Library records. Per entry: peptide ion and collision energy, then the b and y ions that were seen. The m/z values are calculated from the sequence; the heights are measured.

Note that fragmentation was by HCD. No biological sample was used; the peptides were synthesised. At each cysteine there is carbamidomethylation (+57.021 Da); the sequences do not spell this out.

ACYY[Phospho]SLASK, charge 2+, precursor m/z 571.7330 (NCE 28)
147.113 [10.0%] y1
232.075 [35.0%] b2
234.145 [12.0%] y2
305.182 [11.0%] y3
395.138 [3.0%] b3
418.266 [4.0%] y4
456.199 [9.0%] y7^2+
505.298 [12.0%] y5
536.214 [48.0%] y8^2+
638.168 [2.0%] b4
748.328 [34.0%] y6
838.284 [2.0%] b6
911.391 [100.0%] y7
1071.422 [2.0%] y8

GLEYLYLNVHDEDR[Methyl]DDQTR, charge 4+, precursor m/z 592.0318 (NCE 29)
171.113 [62.0%] b2
175.119 [3.0%] y1
300.155 [19.0%] b3
402.702 [5.0%] y6^2+
404.225 [8.0%] y3
434.189 [5.0%] y10^3+
460.215 [8.0%] y7^2+
463.219 [5.0%] b4
467.211 [2.0%] y11^3+
505.226 [15.0%] y12^3+
519.252 [6.0%] y4
524.736 [9.0%] y8^2+
542.920 [45.0%] y13^3+
576.303 [2.0%] b5
582.250 [11.0%] y9^2+
597.275 [92.0%] y14^3+
634.970 [47.0%] y15^3+
650.779 [45.0%] y10^2+
689.324 [32.0%] y16^3+
700.313 [23.0%] y11^2+
732.338 [10.0%] y17^3+
757.335 [100.0%] y12^2+
813.877 [79.0%] y13^2+
895.409 [96.0%] y14^2+
951.951 [26.0%] y15^2+

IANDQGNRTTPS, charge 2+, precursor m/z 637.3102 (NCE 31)
185.128 [17.0%] b2
203.103 [100.0%] y2
299.171 [6.0%] b3
304.150 [6.0%] y3
414.198 [6.0%] b4
536.263 [5.0%] b10^2+
545.250 [3.0%] y10^2+
732.363 [19.0%] y7
860.422 [12.0%] y8
970.470 [3.0%] b9
975.449 [11.0%] y9
1071.518 [45.0%] b10
1089.492 [17.0%] y10
1160.529 [11.0%] y11

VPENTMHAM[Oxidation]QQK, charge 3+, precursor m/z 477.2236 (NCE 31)
147.113 [18.0%] y1
197.128 [8.0%] b2
275.171 [8.0%] y2
379.684 [14.0%] y6^2+
403.230 [6.0%] y3
445.205 [6.0%] y7^2+
495.728 [10.0%] y8^2+
550.265 [14.0%] y4
552.750 [50.0%] y9^2+
617.271 [66.0%] y10^2+
621.302 [42.0%] y5
665.798 [100.0%] y11^2+
758.361 [36.0%] y6
889.402 [14.0%] y7
990.450 [8.0%] y8
1104.492 [8.0%] y9
1233.535 [4.0%] y10

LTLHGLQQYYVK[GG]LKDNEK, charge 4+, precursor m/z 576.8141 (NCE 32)
147.113 [32.0%] y1
215.139 [23.0%] b2
276.155 [12.0%] y2
382.227 [21.0%] b7^2+
390.198 [18.0%] y3
446.256 [11.0%] b8^2+
465.282 [12.0%] b4
494.775 [44.0%] y7^2+
520.284 [6.0%] b12^3+
522.303 [37.0%] b5
527.788 [6.0%] b9^2+
544.309 [72.0%] y8^2+
625.841 [100.0%] y9^2+
633.320 [41.0%] y5
635.388 [31.0%] b6
659.678 [45.0%] y15^3+
697.372 [7.0%] y16^3+
707.372 [89.0%] y10^2+
720.048 [14.0%] b17^3+
731.055 [22.0%] y17^3+
746.404 [48.0%] y6
763.446 [45.0%] b7
771.402 [21.0%] y11^2+
891.505 [26.0%] b8
920.484 [19.0%] y14^2+
988.542 [52.0%] y7
989.013 [5.0%] y15^2+
1087.611 [24.0%] y8
1250.674 [12.0%] y9